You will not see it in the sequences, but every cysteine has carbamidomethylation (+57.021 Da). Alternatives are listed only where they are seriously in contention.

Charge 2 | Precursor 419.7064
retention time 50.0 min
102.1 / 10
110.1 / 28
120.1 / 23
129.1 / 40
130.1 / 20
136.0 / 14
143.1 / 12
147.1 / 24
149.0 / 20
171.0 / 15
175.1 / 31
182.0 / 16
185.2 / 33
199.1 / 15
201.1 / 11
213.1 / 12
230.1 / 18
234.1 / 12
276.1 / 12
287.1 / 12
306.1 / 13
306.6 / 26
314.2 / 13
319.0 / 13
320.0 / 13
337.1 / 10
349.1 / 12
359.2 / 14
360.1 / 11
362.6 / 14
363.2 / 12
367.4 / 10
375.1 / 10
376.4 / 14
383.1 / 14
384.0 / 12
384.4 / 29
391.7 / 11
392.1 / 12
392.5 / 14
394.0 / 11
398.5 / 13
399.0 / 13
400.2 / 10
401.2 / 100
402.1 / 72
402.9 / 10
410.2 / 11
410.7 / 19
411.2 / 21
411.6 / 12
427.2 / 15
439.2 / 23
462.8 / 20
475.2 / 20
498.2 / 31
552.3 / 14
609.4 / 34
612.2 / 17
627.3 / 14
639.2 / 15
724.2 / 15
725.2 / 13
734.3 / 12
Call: NDGIYTR (98%)
Chemical formula: C35H55N11O13
Calculated monoisotopic mass: 837.3981 Da
Bond coverage: 6 of 6
Residues the ladder does not order: none
Peak annotations:
136.0  Imm-Y
175.1  y1
213.1  b2-NH3
230.1  b2
276.1  y2
287.1  b3
383.1  b4-NH3
410.7  p-H2O^2
439.2  y3
552.3  y4
609.4  y5
724.2  y6

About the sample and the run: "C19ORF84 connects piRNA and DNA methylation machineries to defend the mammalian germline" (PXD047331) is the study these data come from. Biological source: Mus musculus. Peptides were generated by digestion with trypsin. The instrument was Orbitrap Fusion Lumos, and the fragmentation method was HCD. Fragment m/z values are accurate only to about 0.5.